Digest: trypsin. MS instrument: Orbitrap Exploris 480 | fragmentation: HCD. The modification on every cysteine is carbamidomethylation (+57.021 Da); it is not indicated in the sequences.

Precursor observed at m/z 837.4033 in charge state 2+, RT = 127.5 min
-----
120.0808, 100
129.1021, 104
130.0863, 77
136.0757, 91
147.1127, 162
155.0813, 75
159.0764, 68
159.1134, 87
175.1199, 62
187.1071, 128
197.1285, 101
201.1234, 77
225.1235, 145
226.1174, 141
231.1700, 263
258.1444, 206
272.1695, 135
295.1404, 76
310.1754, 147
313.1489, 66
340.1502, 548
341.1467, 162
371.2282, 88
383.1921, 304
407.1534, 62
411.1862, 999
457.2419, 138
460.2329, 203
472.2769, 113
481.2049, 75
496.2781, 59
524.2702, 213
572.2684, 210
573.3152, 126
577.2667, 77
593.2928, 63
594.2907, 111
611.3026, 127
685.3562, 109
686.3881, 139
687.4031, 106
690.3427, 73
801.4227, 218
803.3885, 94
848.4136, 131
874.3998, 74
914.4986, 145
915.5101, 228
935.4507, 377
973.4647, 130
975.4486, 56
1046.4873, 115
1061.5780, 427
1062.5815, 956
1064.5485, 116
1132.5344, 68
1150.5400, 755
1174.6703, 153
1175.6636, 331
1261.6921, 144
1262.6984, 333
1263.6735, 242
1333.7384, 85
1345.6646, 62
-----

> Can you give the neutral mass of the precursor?
Take the m/z, subtract 1.00728, multiply what remains by 2, and you get 1672.792 Da.

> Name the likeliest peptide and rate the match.
[-17.0265]-QLDALSQSYIDFYK
Chance of being right: 0.99
Alternatives: n/a

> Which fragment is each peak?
{"147.1127": "y1", "310.1754": "y2", "457.2419": "y3", "572.2684": "y4", "685.3562": "y5", "848.4136": "y6", "935.4507": "y7", "1150.5400": "y9", "225.1235": "b2", "340.1502": "b3", "411.1862": "b4", "524.2702": "b5", "611.3026": "b6", "129.1021": "y1-18", "130.0863": "y1-17", "1046.4873": "y8-17", "1132.5344": "y9-18", "593.2928": "b6-18", "197.1285": "a2", "383.1921": "a4", "496.2781": "a5", "201.1234": "internal LS", "120.0808": "immonium F", "136.0757": "immonium Y"}
Probably co-isolated: ADGPASIFIDIIGMPR/2 at m/z 836.94, with y1 175.1199, y2 272.1695, b4 341.1467, y4 460.2329, y5 573.3152, y7 801.4227, y9 1061.5780, y10 1174.6703, y11 1261.6921